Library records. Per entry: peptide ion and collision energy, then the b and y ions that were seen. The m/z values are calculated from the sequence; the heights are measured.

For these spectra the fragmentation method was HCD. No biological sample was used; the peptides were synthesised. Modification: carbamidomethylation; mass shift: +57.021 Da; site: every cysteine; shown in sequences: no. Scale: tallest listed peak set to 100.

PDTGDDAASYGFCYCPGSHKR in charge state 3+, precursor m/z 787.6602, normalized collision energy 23
x=175.119 y=17 (y1)
x=213.087 y=50 (b2)
x=314.135 y=17 (b3)
x=341.193 y=17 (y6 2+)
x=486.183 y=17 (b5)
x=582.755 y=17 (y9 2+)
x=601.210 y=17 (b6)
x=681.379 y=58 (y6)
x=684.800 y=17 (y11 2+)
x=743.284 y=8 (b8)
x=809.848 y=33 (y13 2+)
x=841.410 y=17 (y7)
x=845.367 y=33 (y14 2+)
x=880.885 y=33 (y15 2+)
x=938.399 y=33 (y16 2+)
x=995.912 y=17 (y17 2+)
x=1004.473 y=17 (y8)
x=1024.423 y=42 (y18 2+)
x=1074.947 y=100 (y19 2+)
x=1132.460 y=58 (y20 2+)
x=1164.504 y=8 (y9)

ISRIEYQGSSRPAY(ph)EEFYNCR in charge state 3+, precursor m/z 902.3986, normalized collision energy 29
x=175.119 y=14 (y1)
x=201.123 y=3 (b2)
x=335.150 y=10 (y2)
x=357.224 y=16 (b3)
x=449.193 y=7 (y3)
x=599.351 y=19 (b5)
x=612.256 y=11 (y4)
x=639.333 y=100 (b11 2+)
x=714.768 y=18 (y10 2+)
x=723.378 y=5 (b13 2+)
x=759.324 y=19 (y5)
x=762.414 y=5 (b6)
x=792.819 y=6 (y11 2+)
x=836.335 y=17 (y12 2+)
x=844.893 y=9 (b14 2+)
x=879.851 y=8 (y13 2+)
x=888.367 y=24 (y6)
x=908.361 y=18 (y14 2+)
x=909.415 y=17 (b15 2+)
x=947.495 y=6 (b8)
x=973.936 y=31 (b16 2+)
x=1017.409 y=5 (y7)
x=1047.470 y=15 (b17 2+)
x=1053.922 y=26 (y16 2+)
x=1121.559 y=6 (b10)
x=1129.002 y=16 (b18 2+)
x=1174.986 y=13 (y18 2+)
x=1186.023 y=16 (b19 2+)
x=1331.476 y=5 (y9)
x=1428.529 y=28 (y10)

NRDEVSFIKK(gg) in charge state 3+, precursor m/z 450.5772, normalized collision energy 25
x=258.114 y=6 (b4 2+)
x=261.156 y=4 (y1)
x=271.151 y=2 (b2)
x=307.648 y=4 (b5 2+)
x=325.205 y=4 (y4 2+)
x=351.164 y=13 (b6 2+)
x=368.721 y=5 (y5 2+)
x=386.178 y=3 (b3)
x=389.251 y=12 (y2)
x=424.698 y=1 (b7 2+)
x=502.335 y=16 (y3)
x=515.221 y=71 (b4)
x=545.288 y=2 (b9 2+)
x=614.289 y=45 (b5)
x=618.341 y=100 (y9 2+)
x=649.403 y=15 (y4)
x=701.321 y=19 (b6)
x=736.435 y=22 (y5)
x=848.390 y=8 (b7)
x=961.474 y=7 (b8)
x=1089.569 y=2 (b9)

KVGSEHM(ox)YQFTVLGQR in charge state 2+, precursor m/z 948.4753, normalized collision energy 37
x=175.119 y=41 (y1)
x=303.178 y=6 (y2)
x=360.199 y=32 (y3)
x=473.283 y=42 (y4)
x=501.267 y=12 (b5)
x=572.352 y=23 (y5)
x=638.326 y=25 (b6)
x=673.399 y=33 (y6)
x=698.346 y=6 (y11 2+)
x=820.468 y=49 (y7)
x=884.428 y=11 (y15 2+)
x=948.526 y=91 (y8)
x=1111.589 y=100 (y9)
x=1395.684 y=6 (y11)

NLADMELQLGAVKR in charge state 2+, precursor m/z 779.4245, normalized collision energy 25
x=175.119 y=27 (y1)
x=228.134 y=77 (b2)
x=299.171 y=33 (b3)
x=303.214 y=17 (y2)
x=402.282 y=16 (y3)
x=414.198 y=36 (b4)
x=442.787 y=2 (y8 2+)
x=473.319 y=12 (y4)
x=530.341 y=64 (y5)
x=545.239 y=10 (b5)
x=572.829 y=26 (y10 2+)
x=630.342 y=18 (y11 2+)
x=643.425 y=39 (y6)
x=665.861 y=100 (y12 2+)
x=674.281 y=24 (b6)
x=722.403 y=23 (y13 2+)
x=771.484 y=57 (y7)
x=787.365 y=14 (b7)
x=884.568 y=57 (y8)
x=915.424 y=11 (b8)
x=1013.610 y=48 (y9)
x=1028.508 y=16 (b9)
x=1085.530 y=3 (b10)
x=1144.651 y=39 (y10)
x=1156.567 y=6 (b11)
x=1255.635 y=7 (b12)
x=1259.678 y=69 (y11)
x=1330.715 y=65 (y12)